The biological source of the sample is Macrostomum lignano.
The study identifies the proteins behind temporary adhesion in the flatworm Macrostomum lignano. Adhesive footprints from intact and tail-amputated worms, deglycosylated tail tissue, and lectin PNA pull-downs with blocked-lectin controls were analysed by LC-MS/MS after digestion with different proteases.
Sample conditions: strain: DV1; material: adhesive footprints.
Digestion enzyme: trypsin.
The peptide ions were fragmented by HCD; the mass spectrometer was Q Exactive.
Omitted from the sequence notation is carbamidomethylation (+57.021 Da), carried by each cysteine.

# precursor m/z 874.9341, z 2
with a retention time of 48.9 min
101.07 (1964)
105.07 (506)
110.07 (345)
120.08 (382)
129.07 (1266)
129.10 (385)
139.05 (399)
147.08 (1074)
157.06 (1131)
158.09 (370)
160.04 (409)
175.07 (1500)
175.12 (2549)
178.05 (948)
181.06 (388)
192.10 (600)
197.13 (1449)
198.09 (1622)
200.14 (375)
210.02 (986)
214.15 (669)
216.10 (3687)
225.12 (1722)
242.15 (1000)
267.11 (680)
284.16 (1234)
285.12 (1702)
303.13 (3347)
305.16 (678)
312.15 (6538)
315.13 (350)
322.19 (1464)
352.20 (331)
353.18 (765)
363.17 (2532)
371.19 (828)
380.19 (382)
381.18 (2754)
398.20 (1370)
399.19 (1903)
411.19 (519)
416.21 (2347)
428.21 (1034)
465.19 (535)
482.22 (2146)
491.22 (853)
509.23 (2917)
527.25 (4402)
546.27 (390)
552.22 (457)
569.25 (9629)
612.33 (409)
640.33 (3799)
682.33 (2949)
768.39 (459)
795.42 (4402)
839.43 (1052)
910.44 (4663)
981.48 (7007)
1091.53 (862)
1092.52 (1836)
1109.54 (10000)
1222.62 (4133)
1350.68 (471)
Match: (pyro)-QISSQIQADLISCFR
How sure: very high
Chemical formula: C75H121N21O25S
Share of listed intensity explained: 88%
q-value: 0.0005
Precursor neutral mass: 1747.854 Da
Interpreted peaks: 1109.54 is y9+, 569.25 is y4+, 981.48 is y8+, 312.15 is b3+, 910.44 is y7+, 527.25 is b5+, 795.42 is y6+, 1222.62 is y10+, 640.33 is b6+, 216.10 is internal SQ, 303.13 is internal SSQ, 682.33 is y5+, 509.23 is b5-H2O+, 381.18 is b4-H2O+, 175.12 is y1+, 416.21 is internal ISSQ, 482.22 is y3+, 101.07 is Q immonium, 399.19 is b4+, 1092.52 is y9-NH3+, 225.12 is b2+, 285.12 is internal SSQ-H2O, 198.09 is internal SQ-H2O, 175.07 is internal SS, 322.19 is y2+, 197.13 is a2+, 284.16 is a3+, 157.06 is internal SS-H2O, 147.08 is internal SS-CO, 839.43 is b8+, 428.21 is internal IQAD, 242.15 is internal QI, 1091.53 is y9-H2O+, 371.19 is a4+, 305.16 is y2-NH3+, 214.15 is internal QI-CO, 465.19 is y3-NH3+, 1350.68 is y11+, 768.39 is b7+, 552.22 is y4-NH3+, 612.33 is a6+, 546.27 is y9-H2O++, 120.08 is F immonium, 158.09 is y1-NH3+, 315.13 is internal QAD